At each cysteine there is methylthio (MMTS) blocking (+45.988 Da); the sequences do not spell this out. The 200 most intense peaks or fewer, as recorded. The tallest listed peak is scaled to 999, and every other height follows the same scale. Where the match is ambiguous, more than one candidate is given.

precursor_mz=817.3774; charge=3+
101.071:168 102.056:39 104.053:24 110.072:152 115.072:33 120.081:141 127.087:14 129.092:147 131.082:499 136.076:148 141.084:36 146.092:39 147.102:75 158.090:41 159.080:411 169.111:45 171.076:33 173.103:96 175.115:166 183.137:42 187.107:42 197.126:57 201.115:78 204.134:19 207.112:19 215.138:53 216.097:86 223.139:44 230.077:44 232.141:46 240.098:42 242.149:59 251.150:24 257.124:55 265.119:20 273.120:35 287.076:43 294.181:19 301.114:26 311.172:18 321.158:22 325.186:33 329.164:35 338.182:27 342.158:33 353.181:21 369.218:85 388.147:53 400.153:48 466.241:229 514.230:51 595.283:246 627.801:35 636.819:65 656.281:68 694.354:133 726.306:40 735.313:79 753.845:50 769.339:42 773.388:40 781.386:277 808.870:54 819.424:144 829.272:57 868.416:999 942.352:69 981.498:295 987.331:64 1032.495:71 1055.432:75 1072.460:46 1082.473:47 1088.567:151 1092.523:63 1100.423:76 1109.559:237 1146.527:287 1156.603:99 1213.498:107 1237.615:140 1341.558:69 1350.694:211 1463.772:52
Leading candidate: SAGGDGQQCHILQQISSVEGAYR
Certainty: almost certain
Modified residues: only the fixed ones | Precursor mass error: -0.4 ppm | Bonds covered: 15 of 22 | Protein's organism: Gallus gallus
Peak assignments:
101.071	Q immonium
102.056	E immonium
110.072	H immonium
131.082	a2
136.076	Y immonium
158.090	y1-NH3
159.080	b2
187.107	SV internal
216.097	b3
230.077	GGD internal
242.149	LQ internal
251.150	HI internal
257.124	QQ internal
273.120	b4
301.114	DGQ internal
321.158	y2-NH3
338.182	y2
388.147	b5
466.241	y4
595.283	y5
694.354	y6
726.306	b14-H2O 2+
735.313	b14 2+
781.386	y7
868.416	y8
981.498	y9
987.331	b10
1092.523	y10-NH3
1100.423	b11
1109.559	y10
1146.527	y21 2+
1213.498	b12
1237.615	y11
1341.558	b13
1350.694	y12
1463.772	y13

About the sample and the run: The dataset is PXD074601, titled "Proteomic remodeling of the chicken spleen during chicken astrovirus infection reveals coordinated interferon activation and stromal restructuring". The sample was obtained from Gallus gallus. Proteins were subjected to digestion with trypsin. Run on Q Exactive.